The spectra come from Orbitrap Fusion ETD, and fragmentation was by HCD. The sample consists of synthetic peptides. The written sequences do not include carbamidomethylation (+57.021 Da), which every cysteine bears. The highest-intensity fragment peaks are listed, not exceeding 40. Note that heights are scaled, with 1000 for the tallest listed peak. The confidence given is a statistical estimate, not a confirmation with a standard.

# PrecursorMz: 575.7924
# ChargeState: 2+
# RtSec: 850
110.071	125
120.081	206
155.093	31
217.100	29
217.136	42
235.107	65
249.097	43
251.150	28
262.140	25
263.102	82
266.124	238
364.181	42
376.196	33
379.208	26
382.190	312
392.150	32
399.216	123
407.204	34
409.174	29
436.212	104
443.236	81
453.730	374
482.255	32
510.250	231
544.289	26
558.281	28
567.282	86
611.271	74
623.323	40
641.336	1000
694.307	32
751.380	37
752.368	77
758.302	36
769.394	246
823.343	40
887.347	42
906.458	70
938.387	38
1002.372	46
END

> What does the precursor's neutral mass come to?
The neutral mass is 1149.570 Da, from (m/z − 1.00728) × 2.

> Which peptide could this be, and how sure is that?
  MLHQPTPGNR | confident

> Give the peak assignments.
443.236 is y4, 544.289 is y5, 641.336 is y6, 769.394 is y7, 906.458 is y8, 453.730 is y8^2, 382.190 is b3, 510.250 is b4, 623.323 is y6-H2O, 751.380 is y7-H2O, 752.368 is y7-NH3, 376.196 is y7-H2O^2, 364.181 is b3-H2O, 217.136 is a2, 482.255 is a4, 567.282 is parent-NH3^2, 251.150 is internal LH, 266.124 is internal HQ, 379.208 is internal LHQ, 110.071 is imm(H)

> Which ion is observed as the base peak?
m/z 641.336: y6, the last 6 residues (PTPGNR), charge 1+.

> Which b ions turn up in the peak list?
b3 and b4.

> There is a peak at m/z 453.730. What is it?
m/z 453.730 corresponds to y8^2, i.e. the last 8 residues (HQPTPGNR), charge 2+.

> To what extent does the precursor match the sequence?
-0.9 ppm, based on a calculated m/z of 575.7929.